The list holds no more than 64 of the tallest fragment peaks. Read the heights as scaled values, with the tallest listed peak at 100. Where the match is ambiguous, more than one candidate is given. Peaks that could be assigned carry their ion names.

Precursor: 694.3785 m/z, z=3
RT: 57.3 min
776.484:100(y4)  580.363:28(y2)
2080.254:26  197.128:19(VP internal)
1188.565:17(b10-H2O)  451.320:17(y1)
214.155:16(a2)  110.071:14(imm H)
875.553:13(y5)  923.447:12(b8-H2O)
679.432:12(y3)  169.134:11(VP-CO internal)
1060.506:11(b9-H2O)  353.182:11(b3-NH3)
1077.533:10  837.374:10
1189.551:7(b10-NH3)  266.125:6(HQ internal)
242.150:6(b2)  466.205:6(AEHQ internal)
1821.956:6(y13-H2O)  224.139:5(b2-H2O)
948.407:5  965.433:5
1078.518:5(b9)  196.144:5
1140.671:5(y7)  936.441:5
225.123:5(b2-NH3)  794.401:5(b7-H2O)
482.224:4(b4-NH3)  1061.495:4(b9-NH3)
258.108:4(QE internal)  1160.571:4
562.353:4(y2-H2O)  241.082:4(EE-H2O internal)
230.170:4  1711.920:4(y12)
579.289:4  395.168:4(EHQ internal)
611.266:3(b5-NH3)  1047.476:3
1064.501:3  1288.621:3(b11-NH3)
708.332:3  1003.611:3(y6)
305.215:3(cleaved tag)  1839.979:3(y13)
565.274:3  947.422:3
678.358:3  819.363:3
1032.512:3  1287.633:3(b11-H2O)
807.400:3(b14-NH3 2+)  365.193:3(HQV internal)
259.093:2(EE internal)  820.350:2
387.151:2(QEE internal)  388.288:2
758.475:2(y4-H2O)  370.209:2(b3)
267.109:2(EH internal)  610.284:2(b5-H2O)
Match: QLQEELAEHQVPVEK(+304.21)
Probability correct: 0.99
PTMs: a TMTpro tag on K15
Molecular formula: C85[13C]7H150N22[15N]2O30
Precursor mass error: +0.6 ppm
Bond coverage: 9 of 14
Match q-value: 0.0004
From protein: Microtubule-actin cross-linking factor 1 (Macf1, D3ZHV2)
Taxon: Rattus norvegicus
Precursor neutral mass: 2080.114 Da

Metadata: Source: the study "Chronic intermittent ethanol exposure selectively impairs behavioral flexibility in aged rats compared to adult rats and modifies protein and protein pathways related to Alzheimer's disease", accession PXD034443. The biological material was derived from Rattus norvegicus. Experimental condition: material: hippocampus; time: young adult (8 weeks old at start); tmt mix: ethanol gavage and water gavage rats; fraction: 5. Peptides were produced with trypsin as the protease. For these measurements the instrument was Q Exactive HF.